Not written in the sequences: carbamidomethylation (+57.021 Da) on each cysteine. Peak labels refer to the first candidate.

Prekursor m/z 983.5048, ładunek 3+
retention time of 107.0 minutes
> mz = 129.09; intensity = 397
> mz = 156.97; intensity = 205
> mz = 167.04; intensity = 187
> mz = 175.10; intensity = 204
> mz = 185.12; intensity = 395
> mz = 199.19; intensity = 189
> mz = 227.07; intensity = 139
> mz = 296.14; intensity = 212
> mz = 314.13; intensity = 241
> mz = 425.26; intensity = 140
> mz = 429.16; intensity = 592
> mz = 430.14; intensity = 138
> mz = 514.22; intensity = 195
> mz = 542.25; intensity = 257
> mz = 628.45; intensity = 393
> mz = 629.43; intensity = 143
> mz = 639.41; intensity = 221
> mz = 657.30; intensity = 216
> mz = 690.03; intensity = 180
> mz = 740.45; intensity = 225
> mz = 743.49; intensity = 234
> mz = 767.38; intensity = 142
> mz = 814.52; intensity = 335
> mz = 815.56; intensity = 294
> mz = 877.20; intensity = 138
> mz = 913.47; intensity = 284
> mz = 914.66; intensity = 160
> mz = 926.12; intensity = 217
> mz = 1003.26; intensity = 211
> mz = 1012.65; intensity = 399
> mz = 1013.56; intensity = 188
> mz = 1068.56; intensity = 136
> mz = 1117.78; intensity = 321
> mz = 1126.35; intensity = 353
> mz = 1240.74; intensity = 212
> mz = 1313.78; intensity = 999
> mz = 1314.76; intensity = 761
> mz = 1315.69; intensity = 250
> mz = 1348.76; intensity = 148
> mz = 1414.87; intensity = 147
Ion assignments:
- y13, 1313.78
- y13 13C, 1314.76
- y10, 1012.65
- a2, 129.09
- y6, 628.45
- y22(2+), 1126.35
- y8, 814.52
- y9, 913.47
- y7, 743.49
- y18(2+), 926.12
- y13(2+), 657.30
- y20-H2O(2+), 1003.26
- b2, 156.97
- y1, 175.10
- y10 13C, 1013.56
- y9 13C, 914.66
- y14, 1414.87
- y6 13C, 629.43
Peptide matches:
1. GVPSEDLDLGDIADHTPGFVVADLAAVVR - fairly confident, 90%
Mods: none; Error: -0.0 ppm; Backbone bonds with an ion: 11 of 28; Source protein: Cell division control protein Cdc48 (MSMEG_0858, A0QQS4); Location: 407-435

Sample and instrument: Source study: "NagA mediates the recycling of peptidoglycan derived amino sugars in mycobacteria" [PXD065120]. Sample from Mycolicibacterium smegmatis. Conditions of this sample: material: whole cells; medium: Middlebrook 7H9; time: mid-exponential phase (OD600 0.8); genotype: nagA deletion mutant. Enzymatic digestion was performed using trypsin. The data come from Orbitrap Fusion. Fragments were measured at unit resolution, so match them within 0.5 m/z.